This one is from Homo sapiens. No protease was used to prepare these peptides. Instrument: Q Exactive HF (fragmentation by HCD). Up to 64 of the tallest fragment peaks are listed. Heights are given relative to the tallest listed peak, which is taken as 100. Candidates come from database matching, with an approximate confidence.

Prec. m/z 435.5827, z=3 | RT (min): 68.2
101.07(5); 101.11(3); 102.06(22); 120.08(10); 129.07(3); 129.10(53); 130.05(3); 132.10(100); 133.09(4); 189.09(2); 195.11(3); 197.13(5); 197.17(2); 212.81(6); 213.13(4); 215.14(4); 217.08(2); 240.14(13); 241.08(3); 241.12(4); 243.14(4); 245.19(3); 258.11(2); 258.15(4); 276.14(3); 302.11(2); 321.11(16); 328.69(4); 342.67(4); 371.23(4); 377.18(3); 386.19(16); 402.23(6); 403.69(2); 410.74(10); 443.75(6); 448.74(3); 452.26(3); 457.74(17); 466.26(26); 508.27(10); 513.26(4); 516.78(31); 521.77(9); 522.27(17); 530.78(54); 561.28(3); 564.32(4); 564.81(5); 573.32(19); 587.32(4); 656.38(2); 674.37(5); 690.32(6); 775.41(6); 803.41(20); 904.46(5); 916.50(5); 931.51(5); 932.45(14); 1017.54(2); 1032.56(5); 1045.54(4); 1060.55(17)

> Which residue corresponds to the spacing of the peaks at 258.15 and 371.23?
Gap: 113.08 | Match: leucine or isoleucine (L/I) | Residue mass: 113.08

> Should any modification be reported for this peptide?
No modifications to list.

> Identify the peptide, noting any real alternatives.
KEIERFQEIL
Reliability: very high

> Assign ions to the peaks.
[(101.07, "imm. Q"), (101.11, "a1"), (102.06, "imm. E"), (120.08, "imm. F"), (132.10, "y1"), (215.14, "internal-EI-CO"), (240.14, "b2-H2O"), (241.12, "b2-NH3"), (243.14, "internal-EI"), (245.19, "y2"), (258.11, "internal-QE"), (258.15, "b2"), (276.14, "internal-FQ"), (328.69, "b5^2"), (371.23, "b3"), (402.23, "b6^2"), (457.74, "b7-NH3^2"), (466.26, "b7^2"), (521.77, "b8-H2O^2"), (522.27, "b8-NH3^2"), (530.78, "b8^2"), (561.28, "internal-ERFQ"), (587.32, "b9^2"), (656.38, "b5"), (916.50, "y7-H2O"), (931.51, "b7"), (1032.56, "a8"), (1060.55, "b8")]

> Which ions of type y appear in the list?
y1 and y2.

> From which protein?
Kinesin-like protein KIF18A (KIF18A, Q8NI77), residues 417 to 426.

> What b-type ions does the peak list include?
b2, b3, b5, b6, b7, b8 and b9.

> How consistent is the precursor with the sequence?
The deviation from the calculated m/z of 435.5785 is +9.7 ppm.